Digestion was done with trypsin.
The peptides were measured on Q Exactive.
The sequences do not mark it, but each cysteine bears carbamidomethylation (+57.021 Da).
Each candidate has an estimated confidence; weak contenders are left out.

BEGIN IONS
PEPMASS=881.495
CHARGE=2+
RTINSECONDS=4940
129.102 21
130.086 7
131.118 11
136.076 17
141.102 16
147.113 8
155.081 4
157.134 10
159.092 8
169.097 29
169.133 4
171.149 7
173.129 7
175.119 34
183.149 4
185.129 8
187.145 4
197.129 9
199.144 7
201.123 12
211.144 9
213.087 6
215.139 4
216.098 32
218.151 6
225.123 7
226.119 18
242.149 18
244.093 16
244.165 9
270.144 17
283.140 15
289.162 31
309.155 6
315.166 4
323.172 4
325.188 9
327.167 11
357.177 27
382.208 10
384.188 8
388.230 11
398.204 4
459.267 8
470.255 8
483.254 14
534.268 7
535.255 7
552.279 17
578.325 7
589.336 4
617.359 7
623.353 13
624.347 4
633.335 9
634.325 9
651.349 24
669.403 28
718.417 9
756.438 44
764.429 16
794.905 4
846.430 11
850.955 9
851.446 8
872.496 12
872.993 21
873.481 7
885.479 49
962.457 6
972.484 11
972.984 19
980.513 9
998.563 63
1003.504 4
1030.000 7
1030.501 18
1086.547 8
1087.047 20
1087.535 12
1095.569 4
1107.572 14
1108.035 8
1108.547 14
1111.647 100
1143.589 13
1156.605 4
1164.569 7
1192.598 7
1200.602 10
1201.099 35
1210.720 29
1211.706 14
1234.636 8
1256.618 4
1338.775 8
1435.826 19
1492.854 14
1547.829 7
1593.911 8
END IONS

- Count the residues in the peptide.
  The peptide has 18 residues.

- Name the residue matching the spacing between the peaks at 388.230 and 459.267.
  Observed 71.037, residue mass 71.037, matched to alanine (A).

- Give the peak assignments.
  175.12 -> y1 +R, 289.16 -> y3 +GG, 388.23 -> y4 +V, 459.27 -> y5 +A, 669.40 -> y7 +PL, 756.44 -> y8 +S, 885.48 -> y9 +E, 998.56 -> y10 +L, 1111.65 -> y11 +L, 1210.72 -> y12 +V, 1338.78 -> y13 +Q, 1435.83 -> y14 +P, 718.42 -> y14^2, 1492.85 -> y15 +G, 169.10 -> b2 +PA, 270.14 -> b3 +T, 327.17 -> b4 +G, 552.28 -> b6 +PQ, 651.35 -> b7 +V, 764.43 -> b8 +L, 309.16 -> b4-H2O, 534.27 -> b6-H2O, 535.26 -> b6-NH3, 633.34 -> b7-H2O, 634.33 -> b7-NH3, 141.10 -> a2, 242.15 -> a3, 623.35 -> a7, 872.50 -> parent-H2O^2, 155.08 -> int(GP), 157.13 -> int(LA-CO), 183.15 -> int(PL-CO), 185.13 -> int(LA), 211.14 -> int(PL), 226.12 -> int(PQ), 283.14 -> int(GPQ), 325.19 -> int(PQV), 382.21 -> int(GPQV), 384.19 -> int(TGPQ), 872.99 -> parent-H2O^2 iso1

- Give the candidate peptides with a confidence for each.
    PATGPQVLLESPLAVGGR: 0.99